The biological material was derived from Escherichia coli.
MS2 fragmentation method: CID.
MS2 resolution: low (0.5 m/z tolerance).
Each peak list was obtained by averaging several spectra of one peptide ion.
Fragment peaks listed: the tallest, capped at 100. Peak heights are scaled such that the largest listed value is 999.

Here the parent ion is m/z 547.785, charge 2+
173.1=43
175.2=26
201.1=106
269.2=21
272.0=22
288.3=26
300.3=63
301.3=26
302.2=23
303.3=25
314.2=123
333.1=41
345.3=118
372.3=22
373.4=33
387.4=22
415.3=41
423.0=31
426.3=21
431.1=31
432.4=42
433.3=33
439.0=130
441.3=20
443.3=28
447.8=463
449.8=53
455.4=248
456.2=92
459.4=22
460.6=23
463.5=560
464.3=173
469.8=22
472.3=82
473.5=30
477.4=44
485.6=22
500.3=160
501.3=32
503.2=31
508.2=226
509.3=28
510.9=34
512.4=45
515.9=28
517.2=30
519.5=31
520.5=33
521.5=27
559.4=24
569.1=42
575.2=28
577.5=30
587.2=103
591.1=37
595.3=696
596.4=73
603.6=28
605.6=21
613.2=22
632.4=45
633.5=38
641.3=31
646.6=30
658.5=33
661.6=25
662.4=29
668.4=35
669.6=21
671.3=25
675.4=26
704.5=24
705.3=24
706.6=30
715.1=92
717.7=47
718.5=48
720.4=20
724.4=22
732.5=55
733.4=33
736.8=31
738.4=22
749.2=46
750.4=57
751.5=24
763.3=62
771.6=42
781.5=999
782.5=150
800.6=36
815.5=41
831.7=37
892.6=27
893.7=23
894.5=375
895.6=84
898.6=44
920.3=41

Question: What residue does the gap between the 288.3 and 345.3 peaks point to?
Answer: Gap: 57.0 | Match: glycine (G) | Residue mass: 57.0

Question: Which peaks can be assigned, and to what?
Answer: 173.1 = a2 | 175.2 = y1 | 201.1 = b2 | 288.3 = y2 | 314.2 = b3 | 345.3 = y3 | 439.0 = y7-H2O^2 | 447.8 = y7^2 | 472.3 = a4 | 500.3 = b4 | 501.3 = b4+i | 508.2 = y4 | 509.3 = y4+i | 587.2 = b5 | 595.3 = y5 | 596.4 = y5+i | 750.4 = b6 | 751.5 = b6+i | 781.5 = y6 | 782.5 = y6+i | 894.5 = y7 | 895.6 = y7+i

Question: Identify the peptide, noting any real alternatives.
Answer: AEIWSYGIR
Assignment confidence: 0.99
Other candidates: none in contention

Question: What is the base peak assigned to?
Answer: m/z 781.5 is y6: the last 6 residues (WSYGIR), charge 1+.